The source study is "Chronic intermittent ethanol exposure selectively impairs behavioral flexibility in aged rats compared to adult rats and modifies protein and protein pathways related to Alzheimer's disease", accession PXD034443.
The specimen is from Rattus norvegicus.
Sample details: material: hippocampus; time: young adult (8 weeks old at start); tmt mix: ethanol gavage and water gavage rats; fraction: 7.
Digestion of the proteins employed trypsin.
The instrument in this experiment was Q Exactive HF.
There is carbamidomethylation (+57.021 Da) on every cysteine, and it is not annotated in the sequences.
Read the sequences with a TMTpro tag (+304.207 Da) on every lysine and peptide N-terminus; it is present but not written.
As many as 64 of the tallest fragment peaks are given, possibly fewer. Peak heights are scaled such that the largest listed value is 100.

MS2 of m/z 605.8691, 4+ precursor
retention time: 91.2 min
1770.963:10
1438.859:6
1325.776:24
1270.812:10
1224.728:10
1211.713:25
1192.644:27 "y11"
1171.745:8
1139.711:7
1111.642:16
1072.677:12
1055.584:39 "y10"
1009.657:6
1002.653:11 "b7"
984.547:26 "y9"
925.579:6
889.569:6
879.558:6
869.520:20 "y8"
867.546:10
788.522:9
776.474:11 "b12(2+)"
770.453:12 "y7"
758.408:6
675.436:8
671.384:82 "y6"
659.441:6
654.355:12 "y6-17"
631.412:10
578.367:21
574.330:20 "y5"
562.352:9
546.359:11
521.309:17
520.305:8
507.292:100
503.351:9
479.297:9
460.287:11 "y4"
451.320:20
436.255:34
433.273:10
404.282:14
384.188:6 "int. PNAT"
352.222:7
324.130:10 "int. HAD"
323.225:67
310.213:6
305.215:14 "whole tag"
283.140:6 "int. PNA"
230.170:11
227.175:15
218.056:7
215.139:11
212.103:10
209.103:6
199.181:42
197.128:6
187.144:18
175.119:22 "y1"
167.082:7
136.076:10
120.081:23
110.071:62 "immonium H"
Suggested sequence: LLTLGLSLLHADVVPNATIR
Est. probability: 0.99
Alternative assignments: -
Theoretical neutral mass: 2419.4487 Da
Share of listed intensity explained: 36%
Backbone bonds with an ion: 10 of 19
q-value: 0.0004
Neutral mass: 2419.447 Da